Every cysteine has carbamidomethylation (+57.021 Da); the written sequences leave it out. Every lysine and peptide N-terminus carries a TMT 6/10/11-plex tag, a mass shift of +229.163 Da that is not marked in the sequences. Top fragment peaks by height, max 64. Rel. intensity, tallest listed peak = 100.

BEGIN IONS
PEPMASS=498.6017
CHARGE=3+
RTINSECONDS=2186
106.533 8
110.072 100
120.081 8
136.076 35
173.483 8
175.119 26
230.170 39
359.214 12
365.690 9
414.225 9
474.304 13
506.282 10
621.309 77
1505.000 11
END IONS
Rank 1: EFDHYVSVLR [near certain]
Modified residues: only the fixed ones
Precursor error: -3.0 ppm
Share of listed intensity explained: 88%
Bond coverage: 5 of 9
Species: Danio rerio
Measured neutral mass: 1492.783 Da
Assigned peaks: imm. H (110.07), imm. F (120.08), imm. Y (136.08), y1 (175.12), whole tag (230.17), b1 (359.21), y4 (474.30), b2 (506.28), b3 (621.31)

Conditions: The sample was prepared from Danio rerio. The protease used was trypsin. Measurements were performed with Q Exactive as the instrument.